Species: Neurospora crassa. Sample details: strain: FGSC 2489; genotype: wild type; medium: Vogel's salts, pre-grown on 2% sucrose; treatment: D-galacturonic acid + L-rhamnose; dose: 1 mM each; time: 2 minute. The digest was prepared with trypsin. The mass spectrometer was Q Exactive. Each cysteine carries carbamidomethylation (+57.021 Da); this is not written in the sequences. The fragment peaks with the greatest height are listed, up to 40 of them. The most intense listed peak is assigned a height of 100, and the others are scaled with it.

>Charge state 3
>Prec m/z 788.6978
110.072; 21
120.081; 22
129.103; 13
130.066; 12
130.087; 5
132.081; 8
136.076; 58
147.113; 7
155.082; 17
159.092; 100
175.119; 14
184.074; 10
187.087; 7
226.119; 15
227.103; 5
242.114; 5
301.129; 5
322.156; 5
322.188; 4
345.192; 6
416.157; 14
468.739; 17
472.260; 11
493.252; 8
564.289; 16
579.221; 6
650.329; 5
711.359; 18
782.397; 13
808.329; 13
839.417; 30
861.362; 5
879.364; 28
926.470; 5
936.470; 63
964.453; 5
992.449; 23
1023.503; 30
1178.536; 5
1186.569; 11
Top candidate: YDHYTGAALWYSPGAFANGFR (0.99)
Mods: none | Elemental formula: C112H146N28O30 | Precursor mass error: -1.9 ppm | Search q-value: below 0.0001 | Protein's organism: Neurospora crassa | Observed mass: 2363.072 Da | Stretches of unproven order: Y1-H3, T5-A7, N18-G19
What each peak is:
175.119,y1
322.188,y2
493.252,y4
564.289,y5
711.359,y6
782.397,y7
839.417,y8
936.470,y9
468.739,y9(2+)
1023.503,y10
1186.569,y11
416.157,b3
579.221,b4
808.329,b7
879.364,b8
992.449,b9
1178.536,b10
861.362,b8-18
964.453,a9
155.082,int(PG)
226.119,int(PGA)
242.114,int(SPG)
301.129,int(HY)
110.072,immonium H
120.081,immonium F
136.076,immonium Y
159.092,immonium W